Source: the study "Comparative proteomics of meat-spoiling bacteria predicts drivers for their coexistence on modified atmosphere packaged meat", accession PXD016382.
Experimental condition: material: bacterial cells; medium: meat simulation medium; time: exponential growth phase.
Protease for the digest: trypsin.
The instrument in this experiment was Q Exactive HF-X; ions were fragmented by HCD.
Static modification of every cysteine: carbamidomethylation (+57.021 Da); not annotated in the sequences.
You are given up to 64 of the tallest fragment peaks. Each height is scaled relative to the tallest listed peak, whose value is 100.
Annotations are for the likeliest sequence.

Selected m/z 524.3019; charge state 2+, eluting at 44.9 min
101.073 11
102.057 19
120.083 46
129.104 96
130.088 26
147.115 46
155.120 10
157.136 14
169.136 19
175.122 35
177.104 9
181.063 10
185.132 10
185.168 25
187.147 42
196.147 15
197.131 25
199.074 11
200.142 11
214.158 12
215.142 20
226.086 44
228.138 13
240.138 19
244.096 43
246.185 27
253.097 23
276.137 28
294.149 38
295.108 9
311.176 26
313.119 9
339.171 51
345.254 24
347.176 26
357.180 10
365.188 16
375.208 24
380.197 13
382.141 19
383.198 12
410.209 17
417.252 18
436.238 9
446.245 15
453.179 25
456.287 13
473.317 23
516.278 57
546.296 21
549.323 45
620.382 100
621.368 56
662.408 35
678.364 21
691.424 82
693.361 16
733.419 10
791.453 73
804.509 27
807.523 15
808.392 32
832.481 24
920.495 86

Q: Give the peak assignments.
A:
147.115 y1 +K
246.185 y2 +V
345.254 y3 +V
473.317 y4 +Q
620.382 y5 +F
691.424 y6 +A
804.509 y7 +L
244.096 b2 +EN
357.180 b3 +L
129.104 y1-H2O
130.088 y1-NH3
456.287 y4-NH3
226.086 b2-H2O
339.171 b3-H2O
410.209 b4-H2O
102.057 a1
347.176 internal AFQ
375.208 internal FQV
446.245 internal NLAF
101.073 immonium Q
120.083 immonium F

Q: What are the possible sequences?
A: ENLAFQVVK (confidence 99%)